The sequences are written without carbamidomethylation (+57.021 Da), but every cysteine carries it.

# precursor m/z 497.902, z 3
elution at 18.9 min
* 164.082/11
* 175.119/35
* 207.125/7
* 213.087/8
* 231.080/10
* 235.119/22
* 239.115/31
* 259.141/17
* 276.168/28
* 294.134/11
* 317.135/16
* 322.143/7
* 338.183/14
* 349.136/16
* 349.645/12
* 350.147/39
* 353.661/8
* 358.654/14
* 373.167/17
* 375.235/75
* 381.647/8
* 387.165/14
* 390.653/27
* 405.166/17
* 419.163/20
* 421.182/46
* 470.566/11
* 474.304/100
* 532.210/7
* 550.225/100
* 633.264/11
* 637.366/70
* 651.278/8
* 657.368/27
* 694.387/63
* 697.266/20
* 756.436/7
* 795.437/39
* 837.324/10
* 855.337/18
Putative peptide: (+26.02)-HADAEM(+15.99)TGYVVTR
Assignment confidence: 0.85
Also possible: none of these, probability 0.15
Mods: an acetaldehyde adduct on the N-terminus and oxidation on M6 | Theoretical neutral mass: 1490.6824 Da | Intensity explained: 77% | Bond coverage: 12 of 12 | Protein: Mitogen-activated protein kinase 13 (MAPK13, O15264) | Protein's organism: Homo sapiens | Measured neutral mass: 1490.684 Da | Residues whose order the peaks leave open: none
Ion assignments: 175.119 (y1) | 276.168 (y2) | 375.235 (y3) | 474.304 (y4) | 637.366 (y5) | 694.387 (y6) | 795.437 (y7) | 164.082 (b1) | 235.119 (b2) | 350.147 (b3) | 421.182 (b4) | 550.225 (b5) | 697.266 (b6) | 349.136 (b6(2+)) | 855.337 (b8) | 259.141 (y2-NH3) | 532.210 (b5-H2O) | 633.264 (b6-CH4SO) | 390.653 (b7-H2O(2+)) | 837.324 (b8-H2O) | 419.163 (b8-H2O(2+)) | 207.125 (a2) | 322.143 (internal TGY)

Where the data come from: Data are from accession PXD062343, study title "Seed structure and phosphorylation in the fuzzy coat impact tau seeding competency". organism=Homo sapiens. The proteins had been digested by trypsin. Fragmentation was carried out by HCD, with Orbitrap Exploris 480 as the instrument.